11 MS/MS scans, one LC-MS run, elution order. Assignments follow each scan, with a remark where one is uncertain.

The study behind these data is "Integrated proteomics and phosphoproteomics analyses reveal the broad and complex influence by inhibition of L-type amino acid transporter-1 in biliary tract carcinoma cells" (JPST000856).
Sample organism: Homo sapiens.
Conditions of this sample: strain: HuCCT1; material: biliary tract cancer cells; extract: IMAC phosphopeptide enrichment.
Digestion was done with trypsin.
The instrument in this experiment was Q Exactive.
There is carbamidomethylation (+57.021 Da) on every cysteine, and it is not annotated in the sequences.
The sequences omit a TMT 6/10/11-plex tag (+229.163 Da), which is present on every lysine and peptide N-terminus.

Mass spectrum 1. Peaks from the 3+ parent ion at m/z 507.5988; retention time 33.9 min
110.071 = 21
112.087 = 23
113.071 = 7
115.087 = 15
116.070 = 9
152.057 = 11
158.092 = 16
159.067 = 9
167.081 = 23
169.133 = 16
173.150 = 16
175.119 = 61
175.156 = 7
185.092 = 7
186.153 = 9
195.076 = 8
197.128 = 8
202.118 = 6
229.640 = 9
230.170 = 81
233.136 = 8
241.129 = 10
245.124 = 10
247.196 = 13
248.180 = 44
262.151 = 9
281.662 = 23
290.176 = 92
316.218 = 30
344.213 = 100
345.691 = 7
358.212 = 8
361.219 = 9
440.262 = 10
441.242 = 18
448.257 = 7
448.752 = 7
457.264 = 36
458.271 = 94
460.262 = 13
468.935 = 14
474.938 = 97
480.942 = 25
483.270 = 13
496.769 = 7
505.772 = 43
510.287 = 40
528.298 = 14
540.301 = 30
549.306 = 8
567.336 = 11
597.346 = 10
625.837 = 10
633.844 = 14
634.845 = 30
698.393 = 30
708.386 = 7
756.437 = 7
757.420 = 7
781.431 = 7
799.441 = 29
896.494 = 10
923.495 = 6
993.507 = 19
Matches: {"NPS(+79.97)PTTRPVSR": "near certain"}
Organism: Homo sapiens
Assignments: 344.213: b1; 474.938: precursor-H3PO4^3; 458.271: y4; 230.170: tag ion; 175.119: y1; 510.287: b3-H3PO4; 457.264: y8^2; 316.218: a1; 698.393: y6-NH3; 540.301: y10-H3PO4^2; 799.441: y7-NH3; 112.087: imm(R-NH3); 441.242: y4-NH3; 158.092: y1-NH3; 169.133: int. PV-CO; 483.270: b7-H3PO4^2; 597.346: y5-NH3; 245.124: y2-NH3; 440.262: y4-H2O; 896.494: y8-NH3; 262.151: y2; 361.219: y3; 229.640: y4^2; 197.128: int. PV; 358.212: y6^2; 708.386: b5-H3PO4; 448.752: y8-NH3^2; 448.257: y8-H2O^2

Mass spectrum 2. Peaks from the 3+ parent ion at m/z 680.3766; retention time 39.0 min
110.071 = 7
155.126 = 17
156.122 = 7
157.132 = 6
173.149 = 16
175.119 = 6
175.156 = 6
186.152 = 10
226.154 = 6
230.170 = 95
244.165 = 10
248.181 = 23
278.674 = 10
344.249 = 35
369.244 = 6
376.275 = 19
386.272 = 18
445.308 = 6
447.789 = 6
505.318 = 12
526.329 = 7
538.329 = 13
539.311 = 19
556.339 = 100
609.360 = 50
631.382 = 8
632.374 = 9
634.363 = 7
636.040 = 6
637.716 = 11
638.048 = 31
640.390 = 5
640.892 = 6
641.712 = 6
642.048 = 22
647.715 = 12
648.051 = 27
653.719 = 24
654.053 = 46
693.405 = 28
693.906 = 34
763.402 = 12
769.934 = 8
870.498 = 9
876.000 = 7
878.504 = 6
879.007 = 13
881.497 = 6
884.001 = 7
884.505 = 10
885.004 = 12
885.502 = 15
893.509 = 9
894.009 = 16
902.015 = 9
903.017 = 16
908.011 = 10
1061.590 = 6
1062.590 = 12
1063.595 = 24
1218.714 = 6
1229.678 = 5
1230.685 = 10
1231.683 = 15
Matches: {"RST(+79.97)PAPKEEEK": "very likely", "RS(+79.97)TPAPKEEEK": "long shot"}
Organism: Homo sapiens
Assignments (first sequence): 556.339: b3-H3PO4; 230.170: tag ion; 609.360: y6^2; 693.906: y8^2 iso1; 693.405: y8^2; 648.051: precursor-H3PO4^3 iso1; 376.275: y1; 386.272: b1; 505.318: y2; 647.715: precursor-H3PO4^3; 763.402: y4; 278.674: b3-H3PO4^2; 634.363: y3; 881.497: int. PAPKEE; 445.308: a2

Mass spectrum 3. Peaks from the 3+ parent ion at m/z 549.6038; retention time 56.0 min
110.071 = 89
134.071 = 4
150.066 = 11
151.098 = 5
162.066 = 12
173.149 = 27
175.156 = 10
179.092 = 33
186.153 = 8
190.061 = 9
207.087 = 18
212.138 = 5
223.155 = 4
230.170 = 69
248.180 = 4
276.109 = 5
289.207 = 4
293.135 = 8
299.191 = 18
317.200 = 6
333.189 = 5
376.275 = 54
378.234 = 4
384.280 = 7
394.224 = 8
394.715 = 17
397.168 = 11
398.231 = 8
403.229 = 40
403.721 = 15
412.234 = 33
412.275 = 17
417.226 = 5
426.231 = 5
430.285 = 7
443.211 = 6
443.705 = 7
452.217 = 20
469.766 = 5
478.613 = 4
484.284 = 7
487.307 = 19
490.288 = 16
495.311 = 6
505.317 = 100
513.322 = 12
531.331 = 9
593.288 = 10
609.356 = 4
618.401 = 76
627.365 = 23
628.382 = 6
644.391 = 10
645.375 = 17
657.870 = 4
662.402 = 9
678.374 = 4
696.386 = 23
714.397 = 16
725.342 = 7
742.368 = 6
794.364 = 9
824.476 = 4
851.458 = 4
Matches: {"S(+79.97)LTNS(+79.97)HLEK": "likely", "SLT(+79.97)NS(+79.97)HLEK": "long shot"}
Organism: Homo sapiens
Assignments (first sequence): 505.317: y2; 110.071: imm(H); 618.401: y3; 230.170: tag ion; 376.275: y1; 627.365: b4-H3PO4; 487.307: y2-H2O; 412.275: b2-H3PO4; 513.322: b3-H3PO4; 397.168: b1; 593.288: b3-H2O; 794.364: b5-H3PO4; 725.342: b4; 469.766: y6-H3PO4^2; 378.234: y4^2; 824.476: y5-H3PO4

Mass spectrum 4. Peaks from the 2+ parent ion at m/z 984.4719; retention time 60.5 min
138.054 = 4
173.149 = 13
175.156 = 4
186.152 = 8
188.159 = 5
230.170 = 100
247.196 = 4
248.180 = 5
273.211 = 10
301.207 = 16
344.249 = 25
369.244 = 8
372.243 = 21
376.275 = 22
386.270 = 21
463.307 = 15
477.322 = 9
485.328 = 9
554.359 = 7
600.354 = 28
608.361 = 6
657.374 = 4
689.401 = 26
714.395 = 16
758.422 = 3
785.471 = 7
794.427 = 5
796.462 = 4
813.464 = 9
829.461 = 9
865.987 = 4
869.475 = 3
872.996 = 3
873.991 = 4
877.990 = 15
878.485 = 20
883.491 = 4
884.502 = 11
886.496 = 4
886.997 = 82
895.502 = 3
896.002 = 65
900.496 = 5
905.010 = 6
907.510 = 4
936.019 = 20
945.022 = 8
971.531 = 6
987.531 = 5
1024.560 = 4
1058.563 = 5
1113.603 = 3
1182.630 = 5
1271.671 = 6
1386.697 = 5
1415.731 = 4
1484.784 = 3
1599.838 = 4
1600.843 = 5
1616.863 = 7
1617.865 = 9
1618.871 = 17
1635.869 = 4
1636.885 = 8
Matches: {"RVS(+79.97)QNS(+79.97)LGEMTK": "very likely"}
Organism: Homo sapiens
Assignments: 230.170: tag ion; 376.275: y1; 386.270: b1; 477.322: y2; 554.359: b3-H3PO4; 608.361: y3; 794.427: y5; 907.510: y6; 796.462: b5-H3PO4

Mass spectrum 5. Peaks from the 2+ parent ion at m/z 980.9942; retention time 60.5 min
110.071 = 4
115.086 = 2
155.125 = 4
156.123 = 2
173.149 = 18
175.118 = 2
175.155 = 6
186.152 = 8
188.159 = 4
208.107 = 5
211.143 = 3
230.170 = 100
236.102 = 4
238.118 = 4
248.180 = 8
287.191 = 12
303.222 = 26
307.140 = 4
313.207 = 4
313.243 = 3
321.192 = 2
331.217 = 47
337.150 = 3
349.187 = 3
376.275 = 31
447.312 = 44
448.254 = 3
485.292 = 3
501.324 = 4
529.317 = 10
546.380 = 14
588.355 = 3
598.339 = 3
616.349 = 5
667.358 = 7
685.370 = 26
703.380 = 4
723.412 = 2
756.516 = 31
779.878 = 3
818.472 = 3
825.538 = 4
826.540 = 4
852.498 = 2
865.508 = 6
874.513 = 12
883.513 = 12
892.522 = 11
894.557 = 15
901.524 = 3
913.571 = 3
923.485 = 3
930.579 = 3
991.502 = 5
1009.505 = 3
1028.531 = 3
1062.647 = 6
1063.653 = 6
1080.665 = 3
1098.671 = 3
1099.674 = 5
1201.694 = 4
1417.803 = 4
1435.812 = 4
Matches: {"TPTSS(+79.97)PASS(+79.97)PLVAK": "likely", "TPTSSPAS(+79.97)S(+79.97)PLVAK": "long shot", "TPTSS(+79.97)PAS(+79.97)SPLVAK": "long shot"}
Organism: Homo sapiens
Assignments (first sequence): 230.170: tag ion; 331.217: b1; 447.312: y2; 376.275: y1; 756.516: y5; 303.222: a1; 685.370: b5-H3PO4; 546.380: y3; 529.317: b3; 616.349: b4; 501.324: a3; 825.538: y6-H3PO4; 211.143: int. PL; 598.339: b4-H2O; 588.355: a4; 1080.665: y9-H3PO4

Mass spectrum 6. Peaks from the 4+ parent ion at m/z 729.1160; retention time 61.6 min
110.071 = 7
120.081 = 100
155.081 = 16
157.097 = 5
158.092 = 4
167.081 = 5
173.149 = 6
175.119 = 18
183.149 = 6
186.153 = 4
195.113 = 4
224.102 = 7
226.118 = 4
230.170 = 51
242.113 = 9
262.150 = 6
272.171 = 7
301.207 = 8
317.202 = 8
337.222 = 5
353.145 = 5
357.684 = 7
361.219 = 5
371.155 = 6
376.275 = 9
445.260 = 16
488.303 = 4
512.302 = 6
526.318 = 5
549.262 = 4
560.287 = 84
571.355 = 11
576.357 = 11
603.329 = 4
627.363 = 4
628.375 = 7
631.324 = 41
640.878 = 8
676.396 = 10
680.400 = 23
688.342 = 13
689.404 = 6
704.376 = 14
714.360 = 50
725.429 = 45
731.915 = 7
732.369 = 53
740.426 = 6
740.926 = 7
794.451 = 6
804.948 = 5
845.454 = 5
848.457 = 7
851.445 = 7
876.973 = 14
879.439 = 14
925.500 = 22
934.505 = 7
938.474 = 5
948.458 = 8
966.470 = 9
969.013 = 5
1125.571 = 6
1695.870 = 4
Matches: {"SQDATFSPGSEQAEKS(+79.97)PGPIVSR": "near certain"}
Organism: Homo sapiens
Assignments: 120.081: imm(F); 560.287: b3; 732.369: b5; 230.170: tag ion; 714.360: b5-H2O; 725.429: y7; 631.324: b4; 925.500: y16-H3PO4^2; 175.119: y1; 155.081: int. PG; 445.260: b2; 876.973: y15-H3PO4^2; 879.439: b6; 704.376: a5; 576.357: y9-H3PO4^2; 571.355: y5; 676.396: y11-H3PO4^2; 242.113: int. SPG; 966.470: b7; 317.202: b1; 948.458: b7-H2O; 640.878: y10-H3PO4^2; 848.457: y14-H3PO4^2; 851.445: a6; 224.102: int. SPG-H2O; 740.926: y12-H3PO4^2 iso1; 628.375: y6; 794.451: y8-H3PO4; 740.426: y12-H3PO4^2; 262.150: y2; 371.155: int. PGSE; 361.219: y3; 938.474: a7; 804.948: y13-H3PO4^2; 969.013: y17-H3PO4^2; 158.092: y1-NH3; 603.329: a4

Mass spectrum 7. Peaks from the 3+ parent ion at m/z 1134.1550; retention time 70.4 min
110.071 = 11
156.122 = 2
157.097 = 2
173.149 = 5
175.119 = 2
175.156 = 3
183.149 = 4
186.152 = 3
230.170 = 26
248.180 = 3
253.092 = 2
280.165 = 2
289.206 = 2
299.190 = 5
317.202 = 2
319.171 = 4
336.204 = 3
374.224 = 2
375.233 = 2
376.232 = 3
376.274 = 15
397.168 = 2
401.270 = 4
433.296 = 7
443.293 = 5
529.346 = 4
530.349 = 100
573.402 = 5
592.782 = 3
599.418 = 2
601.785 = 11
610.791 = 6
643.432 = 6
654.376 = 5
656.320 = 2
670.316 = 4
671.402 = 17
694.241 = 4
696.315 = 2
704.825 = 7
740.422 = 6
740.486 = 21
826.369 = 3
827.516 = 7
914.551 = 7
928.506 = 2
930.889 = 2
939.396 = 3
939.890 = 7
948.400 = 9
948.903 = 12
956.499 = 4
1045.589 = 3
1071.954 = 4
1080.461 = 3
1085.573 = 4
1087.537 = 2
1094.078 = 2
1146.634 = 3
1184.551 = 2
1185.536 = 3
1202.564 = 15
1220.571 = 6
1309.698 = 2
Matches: {"GRLDS(+79.97)SEMDHS(+79.97)ENEDYTMSSPLPGK": "likely", "GRLDSS(+79.97)EMDHS(+79.97)ENEDYTMSSPLPGK": "long shot"}
Organism: Homo sapiens
Assignments (first sequence): 530.349: y3; 230.170: tag ion; 740.486: y5; 671.402: b4; 1202.564: b9-H3PO4; 376.274: y1; 110.071: imm(H); 601.785: b9-H3PO4^2; 433.296: y2; 827.516: y6; 914.551: y7; 740.422: b5-H3PO4; 643.432: y4; 443.293: b2; 654.376: b4-NH3; 670.316: b10-H3PO4^2; 956.499: b7-H3PO4; 1045.589: y8; 1146.634: y9; 336.204: b4^2; 1087.537: b8-H3PO4; 253.092: int. DH; 1309.698: y10

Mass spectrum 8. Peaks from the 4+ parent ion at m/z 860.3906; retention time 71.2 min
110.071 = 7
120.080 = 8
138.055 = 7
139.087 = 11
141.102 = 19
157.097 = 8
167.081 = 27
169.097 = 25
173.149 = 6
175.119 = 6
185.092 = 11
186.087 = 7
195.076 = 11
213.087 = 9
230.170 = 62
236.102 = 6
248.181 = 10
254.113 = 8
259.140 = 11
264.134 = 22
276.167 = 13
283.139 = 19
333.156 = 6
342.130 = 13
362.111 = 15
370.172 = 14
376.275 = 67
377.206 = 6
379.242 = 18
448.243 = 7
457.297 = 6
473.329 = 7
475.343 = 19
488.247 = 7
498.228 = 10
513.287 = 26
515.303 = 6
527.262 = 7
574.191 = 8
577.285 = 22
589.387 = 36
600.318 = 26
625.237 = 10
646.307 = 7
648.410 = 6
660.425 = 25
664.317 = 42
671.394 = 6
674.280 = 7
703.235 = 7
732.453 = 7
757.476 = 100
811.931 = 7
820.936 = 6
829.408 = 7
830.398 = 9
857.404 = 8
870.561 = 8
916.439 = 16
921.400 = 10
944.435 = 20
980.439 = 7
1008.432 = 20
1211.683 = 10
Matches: {"M(+15.99)AESPCSPSGQQPPS(+79.97)PPS(+79.97)PDELPANVK": "toss-up", "M(+15.99)AESPCSPS(+79.97)GQQPPS(+79.97)PPSPDELPANVK": "long shot", "M(+15.99)AESPCSPS(+79.97)GQQPPSPPS(+79.97)PDELPANVK": "long shot"}
Organism: Homo sapiens
Assignments (first sequence): 757.476: y5; 376.275: y1; 230.170: tag ion; 664.317: b4; 589.387: y3; 167.081: int. SP-H2O; 513.287: b3-CH4SO; 600.318: b4-CH4SO; 660.425: y4; 169.097: int. PA; 577.285: b3; 944.435: b7-CH4SO; 1008.432: b7; 141.102: int. PA-CO; 283.139: int. PAN; 475.343: y2; 379.242: y5^2; 362.111: int. PPS(+79.97); 370.172: int. PSGQ; 342.130: int. PDE; 185.092: int. SP; 498.228: int. PSGQQ; 921.400: b6; 1211.683: y9; 213.087: int. PD; 157.097: int. SP-CO; 574.191: int. PPS(+79.97)PD; 857.404: b6-CH4SO; 870.561: y6; 980.439: a7; 646.307: b4-H2O; 448.243: b2; 703.235: int. PPS(+79.97)PDE; 186.087: int. GQ; 377.206: b1

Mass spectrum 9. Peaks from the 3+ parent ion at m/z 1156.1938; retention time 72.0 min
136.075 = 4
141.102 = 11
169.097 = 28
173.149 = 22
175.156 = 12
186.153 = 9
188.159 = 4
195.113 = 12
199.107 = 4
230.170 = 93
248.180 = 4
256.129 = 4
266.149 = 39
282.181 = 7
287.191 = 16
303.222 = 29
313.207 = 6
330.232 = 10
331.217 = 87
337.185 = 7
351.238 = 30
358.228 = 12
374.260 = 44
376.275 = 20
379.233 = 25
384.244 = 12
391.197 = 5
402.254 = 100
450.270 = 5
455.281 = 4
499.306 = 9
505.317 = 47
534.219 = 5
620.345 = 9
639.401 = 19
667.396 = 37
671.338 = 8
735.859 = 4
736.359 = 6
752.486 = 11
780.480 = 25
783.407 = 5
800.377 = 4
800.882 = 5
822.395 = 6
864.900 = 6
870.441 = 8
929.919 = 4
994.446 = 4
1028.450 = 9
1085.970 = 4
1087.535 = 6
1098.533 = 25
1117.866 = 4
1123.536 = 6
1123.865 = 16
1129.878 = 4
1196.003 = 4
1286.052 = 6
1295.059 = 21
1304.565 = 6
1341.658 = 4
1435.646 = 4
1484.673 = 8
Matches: {"TAPPALPTGYDS(+79.97)EEEEESRPMSYDEK": "very likely"}
Organism: Homo sapiens
Assignments: 402.254: b2; 230.170: tag ion; 331.217: b1; 505.317: y2; 374.260: a2; 266.149: int. APP; 667.396: b5; 303.222: a1; 169.097: int. AP; 379.233: int. PPAL; 1098.533: y7; 780.480: b6; 1295.059: y20-H3PO4^2; 376.275: y1; 639.401: a5; 1123.865: precursor-H3PO4^3 iso1; 195.113: int. PP; 384.244: b2-H2O; 141.102: int. AP-CO; 752.486: a6; 620.345: y3; 499.306: b3; 1028.450: y15-H3PO4^2; 671.338: y9^2; 870.441: y5; 282.181: int. PAL; 337.185: int. APPA; 864.900: y12^2; 1123.536: precursor-H3PO4^3; 736.359: y10^2 iso1; 800.882: y11^2 iso1; 534.219: int. PTGYD; 783.407: y4; 735.859: y10^2; 800.377: y11^2; 1435.646: y23-H3PO4^2; 1085.970: y16-H3PO4^2; 199.107: int. PT; 1196.003: y18-H3PO4^2; 1341.658: y9; 256.129: int. PTG; 136.075: imm(Y)

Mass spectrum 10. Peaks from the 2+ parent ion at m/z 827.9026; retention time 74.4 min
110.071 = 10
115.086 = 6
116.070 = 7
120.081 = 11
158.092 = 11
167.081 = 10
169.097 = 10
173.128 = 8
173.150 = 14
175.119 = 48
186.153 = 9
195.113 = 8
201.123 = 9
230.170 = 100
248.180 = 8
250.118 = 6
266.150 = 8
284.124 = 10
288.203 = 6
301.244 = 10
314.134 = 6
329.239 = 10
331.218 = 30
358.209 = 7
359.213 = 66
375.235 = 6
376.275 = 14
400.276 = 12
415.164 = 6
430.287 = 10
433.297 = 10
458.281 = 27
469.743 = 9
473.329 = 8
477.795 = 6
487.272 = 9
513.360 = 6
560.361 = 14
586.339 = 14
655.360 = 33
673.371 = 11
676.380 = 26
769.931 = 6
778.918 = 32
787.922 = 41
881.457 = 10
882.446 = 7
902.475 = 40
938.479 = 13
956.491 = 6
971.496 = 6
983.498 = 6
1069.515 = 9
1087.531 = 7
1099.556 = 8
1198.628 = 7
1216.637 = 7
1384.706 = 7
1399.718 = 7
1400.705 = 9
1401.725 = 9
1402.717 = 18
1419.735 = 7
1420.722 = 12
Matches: {"EVQS(+79.97)PEGMISLR": "very likely"}
Organism: Homo sapiens
Assignments: 230.170: tag ion; 359.213: b1; 175.119: y1; 902.475: y8; 655.360: b4-H3PO4; 778.918: precursor-H3PO4^2; 331.218: a1; 458.281: b2; 676.380: y6; 586.339: b3; 938.479: b7-H3PO4; 158.092: y1-NH3; 430.287: a2; 881.457: b6-H3PO4; 284.124: int. PEG; 201.123: int. IS; 1069.515: b8-H3PO4; 1099.556: y10-H3PO4; 173.128: int. IS-CO; 358.209: y3-NH3; 1198.628: y11-H3PO4; 415.164: int. PEGM; 375.235: y3; 288.203: y2; 971.496: y9-H3PO4

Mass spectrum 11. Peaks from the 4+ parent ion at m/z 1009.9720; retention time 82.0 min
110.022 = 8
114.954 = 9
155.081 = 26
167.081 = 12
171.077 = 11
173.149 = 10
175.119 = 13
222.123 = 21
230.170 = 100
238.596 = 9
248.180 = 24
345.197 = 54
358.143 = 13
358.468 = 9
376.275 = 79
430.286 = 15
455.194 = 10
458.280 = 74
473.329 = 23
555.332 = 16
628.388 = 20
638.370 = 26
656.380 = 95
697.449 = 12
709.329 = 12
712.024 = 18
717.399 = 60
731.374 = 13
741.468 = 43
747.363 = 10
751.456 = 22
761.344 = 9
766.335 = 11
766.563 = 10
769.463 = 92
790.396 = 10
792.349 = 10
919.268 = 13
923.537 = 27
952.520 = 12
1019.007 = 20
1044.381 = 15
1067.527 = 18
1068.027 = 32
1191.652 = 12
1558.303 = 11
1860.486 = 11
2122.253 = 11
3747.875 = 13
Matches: {"DLPTIPGVTS(+79.97)PSSDEPPMEASQSHLRNS(+79.97)PEDK": "toss-up", "DLPTIPGVT(+79.97)SPSSDEPPMEASQSHLRNS(+79.97)PEDK": "long shot", "DLPTIPGVTSPSS(+79.97)DEPPMEASQSHLRNS(+79.97)PEDK": "long shot", "DLPTIPGVTSPS(+79.97)SDEPPMEASQSHLRNS(+79.97)PEDK": "long shot"}
Assignments (first sequence): 230.170: tag ion; 656.380: b4; 769.463: b5; 376.275: y1; 458.280: b2; 717.399: y4; 345.197: b1; 741.468: a5; 1068.027: y17-H3PO4^2 iso1; 923.537: b7; 638.370: b4-H2O; 155.081: int. PG; 751.456: b5-H2O; 628.388: a4; 1019.007: y16-H3PO4^2; 1067.527: y17-H3PO4^2; 555.332: b3; 430.286: a2; 358.143: int. PME; 455.194: int. EPPM